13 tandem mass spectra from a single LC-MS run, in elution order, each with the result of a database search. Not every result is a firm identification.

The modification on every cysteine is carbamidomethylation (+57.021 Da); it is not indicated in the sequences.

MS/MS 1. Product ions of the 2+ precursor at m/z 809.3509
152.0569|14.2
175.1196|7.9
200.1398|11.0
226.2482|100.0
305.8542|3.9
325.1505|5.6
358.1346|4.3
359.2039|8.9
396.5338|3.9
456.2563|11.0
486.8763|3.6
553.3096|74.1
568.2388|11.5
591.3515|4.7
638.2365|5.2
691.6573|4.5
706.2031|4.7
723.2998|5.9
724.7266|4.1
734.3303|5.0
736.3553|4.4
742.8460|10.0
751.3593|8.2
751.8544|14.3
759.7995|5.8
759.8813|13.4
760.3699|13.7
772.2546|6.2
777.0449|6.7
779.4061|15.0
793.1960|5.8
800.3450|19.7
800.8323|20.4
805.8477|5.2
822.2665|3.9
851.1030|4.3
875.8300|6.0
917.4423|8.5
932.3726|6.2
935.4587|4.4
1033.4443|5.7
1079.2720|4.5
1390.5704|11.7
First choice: QVNQDSS[Phospho]PEPPPSR (50%) / QVNQDS[Phospho]SPEPPPSR (45%)
These differ only in where the modification sits.
Measured neutral mass: 1616.687 Da
Matched peaks (top candidate): 175.1196 [y1], 200.1398 [a2], 325.1505 [b3-NH3], 358.1346 [int. NQD], 359.2039 [y3], 456.2563 [y4], 553.3096 [y5], 568.2388 [b5-NH3], 760.3699 [prec-H3PO4^2], 779.4061 [y7], 800.3450 [prec-H2O^2], 800.8323 [prec-NH3^2], 822.2665 [b7-NH3], 935.4587 [y9-H3PO4], 1033.4443 [y9], 1390.5704 [y12]

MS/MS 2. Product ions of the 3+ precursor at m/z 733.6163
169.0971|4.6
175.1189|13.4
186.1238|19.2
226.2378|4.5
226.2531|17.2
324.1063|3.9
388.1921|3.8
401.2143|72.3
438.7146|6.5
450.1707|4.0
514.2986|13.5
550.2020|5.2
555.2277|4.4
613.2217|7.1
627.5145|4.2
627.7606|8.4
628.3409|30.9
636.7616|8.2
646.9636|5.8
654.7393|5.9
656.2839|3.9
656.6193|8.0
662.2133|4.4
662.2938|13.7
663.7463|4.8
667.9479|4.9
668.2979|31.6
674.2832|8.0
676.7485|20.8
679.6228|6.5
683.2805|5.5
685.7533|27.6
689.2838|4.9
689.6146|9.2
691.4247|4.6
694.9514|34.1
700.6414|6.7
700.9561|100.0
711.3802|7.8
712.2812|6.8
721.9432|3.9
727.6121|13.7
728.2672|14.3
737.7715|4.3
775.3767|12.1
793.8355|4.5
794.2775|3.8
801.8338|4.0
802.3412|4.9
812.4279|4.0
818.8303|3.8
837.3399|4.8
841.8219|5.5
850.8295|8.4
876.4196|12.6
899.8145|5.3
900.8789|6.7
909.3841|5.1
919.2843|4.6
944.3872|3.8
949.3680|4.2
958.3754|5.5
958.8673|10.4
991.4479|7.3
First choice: GKGS[Phospho]SKEGS[Phospho]DDDTM[Oxidation]NLPER (35%) / GKGSS[Phospho]KEGS[Phospho]DDDTM[Oxidation]NLPER (35%) / GKGS[Phospho]S[Phospho]KEGSDDDTM[Oxidation]NLPER (25%)
These differ only in where the modification sits.
Measured neutral mass: 2197.827 Da
Matched peaks (top candidate): 169.0971 [b2-NH3], 175.1189 [y1], 186.1238 [b2], 388.1921 [y6^2], 401.2143 [y3], 438.7146 [y7^2], 514.2986 [y4], 613.2217 [b12-H3PO4^2], 628.3409 [y5], 662.2133 [b12^2], 663.7463 [b13-H3PO4^2], 674.2832 [y12-H3PO4^2], 685.7533 [y11-H2O^2], 700.9561 [prec-H3PO4^3], 711.3802 [y6-CH4SO], 712.2812 [prec-CH4SO^3], 727.6121 [prec-H2O^3], 775.3767 [y6], 794.2775 [b15-H3PO4^2], 812.4279 [y7-CH4SO], 850.8295 [b16-H3PO4^2], 876.4196 [y7], 899.8145 [b16^2], 958.3754 [y17-H3PO4^2], 991.4479 [y8]

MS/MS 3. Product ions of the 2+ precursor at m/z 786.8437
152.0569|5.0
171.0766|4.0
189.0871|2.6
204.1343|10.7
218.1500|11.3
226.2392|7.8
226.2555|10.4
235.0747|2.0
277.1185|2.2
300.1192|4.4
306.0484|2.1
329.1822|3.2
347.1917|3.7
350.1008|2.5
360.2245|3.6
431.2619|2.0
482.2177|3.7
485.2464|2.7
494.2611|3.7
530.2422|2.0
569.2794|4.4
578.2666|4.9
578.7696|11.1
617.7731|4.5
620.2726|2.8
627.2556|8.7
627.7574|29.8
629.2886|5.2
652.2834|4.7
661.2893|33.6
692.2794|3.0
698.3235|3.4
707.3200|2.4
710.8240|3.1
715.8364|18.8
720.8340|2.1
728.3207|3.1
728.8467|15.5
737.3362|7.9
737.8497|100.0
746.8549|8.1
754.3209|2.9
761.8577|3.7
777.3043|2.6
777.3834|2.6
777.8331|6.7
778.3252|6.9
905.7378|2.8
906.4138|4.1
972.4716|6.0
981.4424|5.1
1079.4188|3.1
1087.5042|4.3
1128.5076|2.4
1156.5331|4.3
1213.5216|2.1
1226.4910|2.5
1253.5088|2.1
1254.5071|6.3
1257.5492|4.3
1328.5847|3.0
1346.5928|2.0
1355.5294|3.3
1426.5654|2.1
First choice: RQNTS[Phospho]EGPEFEAK (75%) / RQNT[Phospho]SEGPEFEAK (15%)
These differ only in where the modification sits.
Measured neutral mass: 1571.673 Da
Matched peaks (top candidate): 218.1500 [y2], 277.1185 [int. EF], 329.1822 [y3-H2O], 347.1917 [y3], 494.2611 [y4], 569.2794 [b5-H3PO4], 698.3235 [b6-H3PO4], 737.8497 [prec-H3PO4^2], 777.3834 [y7], 777.8331 [prec-H2O^2], 778.3252 [prec-NH3^2], 906.4138 [y8], 981.4424 [b9-H3PO4], 1079.4188 [b9], 1128.5076 [b10-H3PO4], 1226.4910 [b10], 1257.5492 [b11-H3PO4], 1328.5847 [b12-H3PO4], 1355.5294 [b11], 1426.5654 [b12]

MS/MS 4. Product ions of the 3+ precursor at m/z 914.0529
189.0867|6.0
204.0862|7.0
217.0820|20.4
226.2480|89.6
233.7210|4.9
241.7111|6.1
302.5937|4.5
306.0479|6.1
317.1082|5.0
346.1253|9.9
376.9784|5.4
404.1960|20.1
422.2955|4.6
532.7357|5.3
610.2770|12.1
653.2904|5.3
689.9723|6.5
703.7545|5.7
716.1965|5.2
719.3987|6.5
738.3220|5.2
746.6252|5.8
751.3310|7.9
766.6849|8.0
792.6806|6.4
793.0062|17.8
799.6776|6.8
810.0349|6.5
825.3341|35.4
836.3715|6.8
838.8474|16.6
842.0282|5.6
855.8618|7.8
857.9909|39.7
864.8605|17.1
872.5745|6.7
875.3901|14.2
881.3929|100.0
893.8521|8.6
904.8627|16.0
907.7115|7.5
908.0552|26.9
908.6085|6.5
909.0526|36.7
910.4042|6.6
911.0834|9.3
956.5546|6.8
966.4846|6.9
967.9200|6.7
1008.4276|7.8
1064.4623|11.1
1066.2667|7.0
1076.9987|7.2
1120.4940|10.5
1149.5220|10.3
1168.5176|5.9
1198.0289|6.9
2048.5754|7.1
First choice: TDESGGGGKEKEEEQDGLSVHS[Phospho]PCK (85%)
Cleavages seen: 4 of 24 | Measured neutral mass: 2739.137 Da
Matched peaks: 189.0867 [a2], 217.0820 [b2], 346.1253 [b3], 404.1960 [y3], 532.7357 [y9^2], 610.2770 [y5-H3PO4], 838.8474 [b16^2], 842.0282 [y23^3], 881.3929 [prec-H3PO4^3], 908.0552 [prec-H2O^3], 966.4846 [y9-H3PO4], 1008.4276 [b20-NH3^2], 1064.4623 [y9], 1076.9987 [y20-H3PO4^2], 1168.5176 [b23-H3PO4^2], 1198.0289 [y22^2]

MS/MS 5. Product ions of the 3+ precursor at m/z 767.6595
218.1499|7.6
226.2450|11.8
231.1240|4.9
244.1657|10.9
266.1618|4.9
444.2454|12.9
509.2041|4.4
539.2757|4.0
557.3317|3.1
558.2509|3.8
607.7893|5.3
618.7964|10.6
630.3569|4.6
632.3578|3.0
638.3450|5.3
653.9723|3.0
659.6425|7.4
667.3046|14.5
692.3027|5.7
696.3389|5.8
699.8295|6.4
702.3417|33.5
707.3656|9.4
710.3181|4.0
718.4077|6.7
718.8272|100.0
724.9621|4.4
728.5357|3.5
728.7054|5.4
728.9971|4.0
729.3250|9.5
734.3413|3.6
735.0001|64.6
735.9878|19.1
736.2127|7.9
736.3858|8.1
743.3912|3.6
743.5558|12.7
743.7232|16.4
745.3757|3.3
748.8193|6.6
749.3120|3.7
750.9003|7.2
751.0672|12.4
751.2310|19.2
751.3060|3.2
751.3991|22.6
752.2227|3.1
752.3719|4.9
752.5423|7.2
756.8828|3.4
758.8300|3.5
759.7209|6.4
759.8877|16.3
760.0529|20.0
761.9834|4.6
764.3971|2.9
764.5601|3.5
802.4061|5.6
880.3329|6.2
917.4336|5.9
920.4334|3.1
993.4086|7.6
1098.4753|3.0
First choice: KHCIVS[Phospho]PSVS[Phospho]EDGDNGSKPK (95%)
Cleavages seen: 9 of 19 | Measured neutral mass: 2299.957 Da
Matched peaks: 244.1657 [y2], 266.1618 [b2], 539.2757 [b4], 558.2509 [y11-H3PO4^2], 607.7893 [y12-H3PO4^2], 630.3569 [y6], 638.3450 [b5], 699.8295 [y14-H3PO4^2], 707.3656 [b6-H3PO4], 724.9621 [y19^3], 735.0001 [prec-H3PO4^3], 748.8193 [y14^2], 761.9834 [prec-NH3^3], 802.4061 [y8], 917.4336 [y9]

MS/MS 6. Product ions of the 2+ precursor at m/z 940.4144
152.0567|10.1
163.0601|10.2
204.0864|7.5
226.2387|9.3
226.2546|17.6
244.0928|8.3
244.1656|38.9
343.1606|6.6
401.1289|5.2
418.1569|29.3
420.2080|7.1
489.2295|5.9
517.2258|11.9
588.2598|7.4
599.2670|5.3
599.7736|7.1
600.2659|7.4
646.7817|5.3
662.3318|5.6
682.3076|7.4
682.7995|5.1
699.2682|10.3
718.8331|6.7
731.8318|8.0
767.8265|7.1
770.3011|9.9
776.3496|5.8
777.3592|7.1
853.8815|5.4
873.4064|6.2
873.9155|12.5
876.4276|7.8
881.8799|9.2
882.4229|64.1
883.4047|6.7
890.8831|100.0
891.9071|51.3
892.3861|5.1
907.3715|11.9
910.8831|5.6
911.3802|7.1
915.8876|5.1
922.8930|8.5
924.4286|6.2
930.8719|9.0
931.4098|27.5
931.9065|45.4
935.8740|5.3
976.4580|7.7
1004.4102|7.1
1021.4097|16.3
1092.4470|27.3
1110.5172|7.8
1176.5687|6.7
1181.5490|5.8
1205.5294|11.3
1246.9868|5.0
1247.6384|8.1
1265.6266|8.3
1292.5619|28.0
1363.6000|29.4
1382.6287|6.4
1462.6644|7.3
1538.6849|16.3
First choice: SSNEVASLANHASNSS[Phospho]PK (95%)
Cleavages seen: 11 of 17 | Measured neutral mass: 1878.814 Da
Matched peaks: 244.0928 [int. NE], 244.1656 [y2], 343.1606 [int. NEV], 401.1289 [b4-NH3], 418.1569 [b4], 489.2295 [a5], 517.2258 [b5], 588.2598 [b6], 646.7817 [y12^2], 682.3076 [y13^2], 699.2682 [y6], 731.8318 [y14^2], 770.3011 [y7], 907.3715 [y8], 931.4098 [prec-H2O^2], 931.9065 [prec-NH3^2], 1021.4097 [y9], 1092.4470 [y10], 1110.5172 [b11], 1181.5490 [b12], 1205.5294 [y11], 1265.6266 [y13-H3PO4], 1292.5619 [y12], 1363.6000 [y13], 1382.6287 [b14], 1462.6644 [y14], 1538.6849 [b16-H3PO4]

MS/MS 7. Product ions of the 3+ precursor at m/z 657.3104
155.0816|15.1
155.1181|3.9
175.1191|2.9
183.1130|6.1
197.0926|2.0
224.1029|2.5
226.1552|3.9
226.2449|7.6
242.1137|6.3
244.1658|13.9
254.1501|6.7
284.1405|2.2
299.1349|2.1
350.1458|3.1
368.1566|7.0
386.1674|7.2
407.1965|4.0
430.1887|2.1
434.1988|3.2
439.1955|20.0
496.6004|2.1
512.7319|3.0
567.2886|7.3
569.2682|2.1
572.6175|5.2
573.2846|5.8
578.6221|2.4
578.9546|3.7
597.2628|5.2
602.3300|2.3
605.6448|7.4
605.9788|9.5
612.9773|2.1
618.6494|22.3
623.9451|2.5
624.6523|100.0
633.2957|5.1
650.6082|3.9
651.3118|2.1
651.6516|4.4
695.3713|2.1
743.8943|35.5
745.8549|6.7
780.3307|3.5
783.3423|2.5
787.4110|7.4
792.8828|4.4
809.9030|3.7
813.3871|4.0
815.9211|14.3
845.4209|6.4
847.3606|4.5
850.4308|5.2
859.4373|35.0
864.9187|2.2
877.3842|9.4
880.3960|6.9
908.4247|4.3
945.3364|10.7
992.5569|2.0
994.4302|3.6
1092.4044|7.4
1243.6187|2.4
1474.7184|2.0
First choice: T[Phospho]VAKPKGPSGSPWYGSDR (99%)
Cleavages seen: 10 of 17 | Measured neutral mass: 1968.909 Da
Matched peaks: 175.1191 [y1], 183.1130 [b2-H3PO4], 224.1029 [int. GPS-H2O], 242.1137 [int. GPS], 254.1501 [b3-H3PO4], 299.1349 [y5^2], 434.1988 [y4], 512.7319 [y9^2], 597.2628 [y5], 624.6523 [prec-H3PO4^3], 651.3118 [prec-H2O^3], 651.6516 [prec-H2O^3 isotope], 745.8549 [y14^2], 783.3423 [y6], 809.9030 [y15^2], 845.4209 [y16^2], 859.4373 [b8], 880.3960 [y7], 992.5569 [b11-H3PO4]

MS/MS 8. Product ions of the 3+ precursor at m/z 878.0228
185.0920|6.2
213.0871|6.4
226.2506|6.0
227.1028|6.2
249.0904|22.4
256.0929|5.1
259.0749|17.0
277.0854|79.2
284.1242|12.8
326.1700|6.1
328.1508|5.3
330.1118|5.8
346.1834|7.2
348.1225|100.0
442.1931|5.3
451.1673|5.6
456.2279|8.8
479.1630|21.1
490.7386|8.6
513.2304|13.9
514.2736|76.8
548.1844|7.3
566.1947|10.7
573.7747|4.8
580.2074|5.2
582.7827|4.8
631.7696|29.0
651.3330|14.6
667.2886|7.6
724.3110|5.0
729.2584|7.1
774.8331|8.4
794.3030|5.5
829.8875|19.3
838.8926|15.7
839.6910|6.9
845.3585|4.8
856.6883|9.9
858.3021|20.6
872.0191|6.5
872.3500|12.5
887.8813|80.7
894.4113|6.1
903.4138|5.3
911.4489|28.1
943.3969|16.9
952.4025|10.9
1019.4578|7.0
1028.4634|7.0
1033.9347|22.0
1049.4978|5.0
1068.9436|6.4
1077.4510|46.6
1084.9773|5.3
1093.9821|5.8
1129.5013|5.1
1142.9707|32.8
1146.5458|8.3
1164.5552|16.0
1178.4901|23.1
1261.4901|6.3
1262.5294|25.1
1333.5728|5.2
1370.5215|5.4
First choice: M[Oxidation]EAMSYEPETNAPSS[Phospho]PYHPAGNR (95%)
Cleavages seen: 14 of 22 | Measured neutral mass: 2631.047 Da
Matched peaks: 185.0920 [int. PS], 213.0871 [b2-CH4SO], 227.1028 [int. EP], 249.0904 [a2], 259.0749 [b2-H2O], 277.0854 [b2], 284.1242 [b3-CH4SO], 326.1700 [y6^2], 328.1508 [int. PET], 330.1118 [b3-H2O], 346.1834 [y3], 348.1225 [b3], 442.1931 [int. PETN], 451.1673 [a4], 456.2279 [y8^2], 479.1630 [b4], 490.7386 [y9-H3PO4^2], 513.2304 [int. PETNA], 514.2736 [y5], 548.1844 [b5-H2O], 566.1947 [b5], 582.7827 [y11-H3PO4^2], 631.7696 [y11^2], 651.3330 [y6], 667.2886 [y12^2], 724.3110 [y13^2], 729.2584 [b6], 774.8331 [y14^2], 794.3030 [b7-CH4SO], 838.8926 [y16-H3PO4^2], 845.3585 [prec-H3PO4^3], 856.6883 [prec-CH4SO^3], 858.3021 [b7], 872.0191 [prec-H2O^3], 872.3500 [prec-NH3^3], 887.8813 [y16^2], 903.4138 [y17-H3PO4^2], 911.4489 [y8], 943.3969 [y17-H2O^2], 952.4025 [y17^2], 1028.4634 [y19-H3PO4^2], 1033.9347 [y18^2], 1068.9436 [y19-NH3^2], 1077.4510 [y19^2], 1093.9821 [y20-H3PO4^2], 1129.5013 [y21-H3PO4^2], 1142.9707 [y20^2], 1164.5552 [y11-H3PO4], 1178.4901 [y21^2], 1262.5294 [y11], 1333.5728 [y12], 1370.5215 [b12]

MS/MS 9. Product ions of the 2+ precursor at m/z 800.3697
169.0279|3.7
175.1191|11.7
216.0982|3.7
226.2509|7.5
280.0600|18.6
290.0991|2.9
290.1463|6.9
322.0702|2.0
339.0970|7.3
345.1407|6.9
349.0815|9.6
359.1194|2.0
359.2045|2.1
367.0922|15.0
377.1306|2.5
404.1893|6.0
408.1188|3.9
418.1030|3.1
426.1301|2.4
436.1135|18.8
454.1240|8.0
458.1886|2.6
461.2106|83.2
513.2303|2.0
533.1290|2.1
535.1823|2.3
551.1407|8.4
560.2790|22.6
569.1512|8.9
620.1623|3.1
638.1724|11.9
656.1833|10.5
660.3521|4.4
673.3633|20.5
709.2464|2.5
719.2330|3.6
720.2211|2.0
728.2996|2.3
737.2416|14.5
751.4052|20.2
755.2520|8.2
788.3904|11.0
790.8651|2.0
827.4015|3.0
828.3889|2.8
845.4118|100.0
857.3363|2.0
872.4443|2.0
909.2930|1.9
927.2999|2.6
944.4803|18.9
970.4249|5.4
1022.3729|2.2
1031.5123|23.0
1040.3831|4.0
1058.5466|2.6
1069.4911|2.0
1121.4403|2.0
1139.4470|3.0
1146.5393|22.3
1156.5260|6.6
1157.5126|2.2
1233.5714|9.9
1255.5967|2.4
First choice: TNEVSVLETTS[Phospho]PSR (60%) / TNEVSVLET[Phospho]TSPSR (15%) / TNEVSVLETT[Phospho]SPSR (10%)
These differ only in where the modification sits.
Measured neutral mass: 1598.725 Da
Matched peaks (top candidate): 175.1191 [y1], 216.0982 [b2], 345.1407 [b3], 359.2045 [y3], 513.2303 [b5-H2O], 728.2996 [y6], 857.3363 [y7], 872.4443 [b8], 970.4249 [y8], 1058.5466 [y10-H3PO4], 1069.4911 [y9], 1156.5260 [y10], 1255.5967 [y11]

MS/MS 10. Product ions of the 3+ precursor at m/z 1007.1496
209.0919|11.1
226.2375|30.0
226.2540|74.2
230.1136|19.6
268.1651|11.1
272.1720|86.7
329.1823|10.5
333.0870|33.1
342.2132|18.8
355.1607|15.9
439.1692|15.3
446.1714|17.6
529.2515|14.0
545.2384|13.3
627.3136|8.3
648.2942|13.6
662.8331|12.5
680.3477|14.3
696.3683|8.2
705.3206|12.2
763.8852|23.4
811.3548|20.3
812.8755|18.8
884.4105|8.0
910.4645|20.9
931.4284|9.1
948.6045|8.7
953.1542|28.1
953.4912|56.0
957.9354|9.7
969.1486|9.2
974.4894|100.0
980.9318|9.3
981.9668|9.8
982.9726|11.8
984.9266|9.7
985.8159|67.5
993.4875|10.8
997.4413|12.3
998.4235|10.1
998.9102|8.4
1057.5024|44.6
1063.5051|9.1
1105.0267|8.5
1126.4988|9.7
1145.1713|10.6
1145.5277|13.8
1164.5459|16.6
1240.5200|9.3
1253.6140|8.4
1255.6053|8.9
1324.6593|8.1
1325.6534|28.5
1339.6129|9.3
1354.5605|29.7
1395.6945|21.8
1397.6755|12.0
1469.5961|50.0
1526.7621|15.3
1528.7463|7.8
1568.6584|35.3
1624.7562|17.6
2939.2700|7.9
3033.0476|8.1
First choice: KVNPEQDVM[Oxidation]PVAAPESLQQM[Oxidation]DKLS[Phospho]PR (90%)
Cleavages seen: 12 of 25 | Measured neutral mass: 3018.427 Da
Matched peaks: 268.1651 [int. PVA], 272.1720 [y2], 329.1823 [int. SLQ], 342.2132 [b3], 355.1607 [int. PEQ], 439.1692 [y3], 529.2515 [b9^2], 627.3136 [b11^2], 662.8331 [b12^2], 680.3477 [y5], 696.3683 [b6], 763.8852 [y13-H3PO4^2], 812.8755 [y13^2], 910.4645 [b8], 931.4284 [y24^3], 974.4894 [prec-H3PO4^3], 981.9668 [y17^2], 985.8159 [prec-CH4SO^3], 1057.5024 [b9], 1105.0267 [y19^2], 1253.6140 [b11], 1324.6593 [b12], 1325.6534 [b24-H3PO4^2], 1339.6129 [y23^2], 1395.6945 [b13], 1526.7621 [y13-H3PO4], 1624.7562 [y13]

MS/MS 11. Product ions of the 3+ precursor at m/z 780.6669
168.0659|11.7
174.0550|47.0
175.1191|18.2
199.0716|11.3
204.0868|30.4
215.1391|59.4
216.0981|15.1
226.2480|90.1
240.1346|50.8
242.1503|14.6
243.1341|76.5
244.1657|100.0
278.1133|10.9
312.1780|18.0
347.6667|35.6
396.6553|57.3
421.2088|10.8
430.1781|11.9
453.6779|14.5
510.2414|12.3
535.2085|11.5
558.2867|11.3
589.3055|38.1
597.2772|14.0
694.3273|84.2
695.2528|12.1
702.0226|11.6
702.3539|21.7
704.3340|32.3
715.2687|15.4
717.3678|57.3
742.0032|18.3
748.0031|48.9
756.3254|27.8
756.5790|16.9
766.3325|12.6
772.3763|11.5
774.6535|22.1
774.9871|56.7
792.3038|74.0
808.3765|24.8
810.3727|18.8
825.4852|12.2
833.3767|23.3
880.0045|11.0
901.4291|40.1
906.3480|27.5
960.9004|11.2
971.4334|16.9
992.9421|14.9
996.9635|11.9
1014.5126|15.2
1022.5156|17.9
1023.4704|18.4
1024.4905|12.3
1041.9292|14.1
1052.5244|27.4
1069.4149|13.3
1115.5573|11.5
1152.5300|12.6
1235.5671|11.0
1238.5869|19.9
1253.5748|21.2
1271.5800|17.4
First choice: EKYGLDTSEFTYNPSES[Phospho]HR (85%) / EKYGLDTSEFTYNPS[Phospho]ESHR (15%)
These differ only in where the modification sits.
Cleavages seen: 9 of 18 | Measured neutral mass: 2338.979 Da
Matched peaks (top candidate): 175.1191 [y1], 240.1346 [b2-H2O], 278.1133 [int. YN], 312.1780 [y2], 347.6667 [y6-H3PO4^2], 396.6553 [y6^2], 421.2088 [b3], 453.6779 [y7^2], 510.2414 [y4-H3PO4], 535.2085 [y8^2], 597.2772 [y5-H3PO4], 694.3273 [y6-H3PO4], 695.2528 [y5], 715.2687 [y11-NH3^2], 748.0031 [prec-H3PO4^3], 766.3325 [b13-NH3^2], 774.9871 [prec-NH3^3], 792.3038 [y6], 808.3765 [y7-H3PO4], 906.3480 [y7], 971.4334 [y8-H3PO4], 992.9421 [y17-H3PO4^2], 1023.4704 [b9], 1041.9292 [y17^2], 1069.4149 [y8], 1152.5300 [b10-H2O], 1253.5748 [b11-H2O], 1271.5800 [b11]

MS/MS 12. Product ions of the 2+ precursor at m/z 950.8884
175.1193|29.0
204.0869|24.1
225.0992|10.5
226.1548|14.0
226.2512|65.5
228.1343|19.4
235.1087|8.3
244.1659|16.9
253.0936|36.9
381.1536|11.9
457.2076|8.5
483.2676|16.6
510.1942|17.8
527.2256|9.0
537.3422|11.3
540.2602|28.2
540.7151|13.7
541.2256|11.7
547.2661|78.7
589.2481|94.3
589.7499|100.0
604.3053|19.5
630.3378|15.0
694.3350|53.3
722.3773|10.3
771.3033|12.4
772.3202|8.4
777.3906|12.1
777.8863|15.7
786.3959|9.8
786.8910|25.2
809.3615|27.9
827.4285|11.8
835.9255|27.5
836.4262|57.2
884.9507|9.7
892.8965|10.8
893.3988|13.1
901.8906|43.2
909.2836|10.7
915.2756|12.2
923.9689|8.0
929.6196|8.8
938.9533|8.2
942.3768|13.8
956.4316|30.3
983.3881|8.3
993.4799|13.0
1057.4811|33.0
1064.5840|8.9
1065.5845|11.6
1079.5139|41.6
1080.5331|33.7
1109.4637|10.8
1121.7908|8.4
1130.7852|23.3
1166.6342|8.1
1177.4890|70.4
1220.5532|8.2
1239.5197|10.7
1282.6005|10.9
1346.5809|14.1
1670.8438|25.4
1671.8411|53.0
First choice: LNNDGS[Phospho]YTFDFPM[Oxidation]QR (99%)
Cleavages seen: 9 of 14 | Measured neutral mass: 1899.762 Da
Matched peaks: 175.1193 [y1], 228.1343 [b2], 457.2076 [b4], 483.2676 [y4-CH4SO], 547.2661 [y4], 630.3378 [y5-CH4SO], 694.3350 [y5], 809.3615 [y6], 901.8906 [prec-H3PO4^2], 942.3768 [prec-NH3^2], 956.4316 [y7], 993.4799 [y8-CH4SO], 1057.4811 [y8], 1109.4637 [b10-H3PO4], 1220.5532 [y9], 1346.5809 [y11-H3PO4]

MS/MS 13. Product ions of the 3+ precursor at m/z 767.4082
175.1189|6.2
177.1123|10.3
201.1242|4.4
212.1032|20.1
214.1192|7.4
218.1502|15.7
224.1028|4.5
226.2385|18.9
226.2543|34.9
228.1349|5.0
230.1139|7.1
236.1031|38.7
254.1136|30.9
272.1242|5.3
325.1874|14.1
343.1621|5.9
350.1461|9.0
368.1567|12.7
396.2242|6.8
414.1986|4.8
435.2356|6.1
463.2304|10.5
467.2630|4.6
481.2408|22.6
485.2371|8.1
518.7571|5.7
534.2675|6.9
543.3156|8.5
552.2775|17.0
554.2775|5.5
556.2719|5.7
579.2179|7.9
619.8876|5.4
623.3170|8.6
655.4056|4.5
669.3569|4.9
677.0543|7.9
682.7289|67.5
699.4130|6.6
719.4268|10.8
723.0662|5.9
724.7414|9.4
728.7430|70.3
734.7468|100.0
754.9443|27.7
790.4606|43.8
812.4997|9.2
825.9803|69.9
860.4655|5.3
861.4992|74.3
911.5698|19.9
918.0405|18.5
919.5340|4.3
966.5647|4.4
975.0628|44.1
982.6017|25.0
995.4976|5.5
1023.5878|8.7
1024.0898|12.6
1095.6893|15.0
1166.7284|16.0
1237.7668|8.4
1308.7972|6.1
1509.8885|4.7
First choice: SS[Phospho]PNLAAAAEAAALAVIRPVEAK (55%) / S[Phospho]SPNLAAAAEAAALAVIRPVEAK (45%)
These differ only in where the modification sits.
Measured neutral mass: 2299.203 Da
Matched peaks (top candidate): 201.1242 [y2-NH3], 212.1032 [int. PN], 214.1192 [int. AAA], 218.1502 [y2], 228.1349 [int. NL], 254.1136 [b3-H3PO4], 272.1242 [int. AAE], 325.1874 [int. PNL], 343.1621 [int. AAAE], 368.1567 [b4-H3PO4], 396.2242 [int. PNLA], 467.2630 [int. PNLAA], 481.2408 [b5-H3PO4], 543.3156 [y5], 552.2775 [b6-H3PO4], 579.2179 [b5], 623.3170 [b7-H3PO4], 682.7289 [y21^3], 699.4130 [y6], 719.4268 [y14^2], 734.7468 [prec-H3PO4^3], 754.9443 [y15^2], 790.4606 [y16^2], 812.4997 [y7], 825.9803 [y17^2], 861.4992 [y18^2], 911.5698 [y8], 918.0405 [y19^2], 975.0628 [y20^2], 982.6017 [y9], 1023.5878 [y21^2], 1024.0898 [y21^2 isotope], 1095.6893 [y10], 1166.7284 [y11], 1237.7668 [y12], 1308.7972 [y13]

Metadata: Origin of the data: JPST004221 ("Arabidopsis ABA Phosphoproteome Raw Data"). organism=Arabidopsis thaliana. The study tracks how the Arabidopsis phosphoproteome responds to abscisic acid over time in shoots and roots. Two-week-old wild-type Col-0 seedlings were treated with 50 µM ABA for 0, 15, 30 and 90 min, with three independent biological replicates per condition. Phosphopeptides enriched by HAMMOC (hydroxy acid-modified metal oxide chromatography); label-free quantification by data-dependent acquisition on a Q Exactive. Sample conditions: strain: Col-0; genotype: wild type; material: shoot; treatment: abscisic acid (ABA); dose: 50 µM; time: 90 min; extract: phosphopeptide enrichment (HAMMOC). Enzyme: trypsin. Data were collected with HCD fragmentation on Q Exactive.